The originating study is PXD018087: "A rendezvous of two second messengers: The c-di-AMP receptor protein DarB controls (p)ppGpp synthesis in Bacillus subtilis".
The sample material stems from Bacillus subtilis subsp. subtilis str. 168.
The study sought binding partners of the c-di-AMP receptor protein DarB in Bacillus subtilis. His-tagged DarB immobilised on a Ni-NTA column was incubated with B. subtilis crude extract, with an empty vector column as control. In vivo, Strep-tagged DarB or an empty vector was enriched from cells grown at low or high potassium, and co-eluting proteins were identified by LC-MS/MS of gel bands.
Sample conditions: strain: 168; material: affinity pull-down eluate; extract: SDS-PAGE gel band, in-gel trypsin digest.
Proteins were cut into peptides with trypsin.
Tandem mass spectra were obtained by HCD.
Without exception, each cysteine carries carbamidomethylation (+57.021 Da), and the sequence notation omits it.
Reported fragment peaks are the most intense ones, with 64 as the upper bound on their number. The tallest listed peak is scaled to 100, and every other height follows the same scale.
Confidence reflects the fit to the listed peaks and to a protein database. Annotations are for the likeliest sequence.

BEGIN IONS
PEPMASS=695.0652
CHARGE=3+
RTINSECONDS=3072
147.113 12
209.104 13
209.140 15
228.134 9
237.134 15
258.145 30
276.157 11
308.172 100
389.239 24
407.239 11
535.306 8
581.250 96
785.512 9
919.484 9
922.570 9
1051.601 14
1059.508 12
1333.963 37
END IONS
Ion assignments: y1 at 147.113, y2 at 276.157, y3 at 389.239, y7 at 785.512, y8 at 922.570, y9 at 1051.601, b3 at 308.172, b4 at 407.239, b5 at 535.306, b9 at 919.484, y2-H2O at 258.145, internal AH at 209.104, internal HV-CO at 209.140, internal VQ at 228.134, internal HV at 237.134
Candidate sequences:
#1 VAHVQVGNNLEHALLVLT[+27.9949]K | 0.90
Elemental formula: C93H155N27O27
Share of listed intensity explained: 67%
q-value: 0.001
Precursor neutral mass: 2082.174 Da
Order not fixed by the main ion series: V1-H3, V6-N9, A13-V16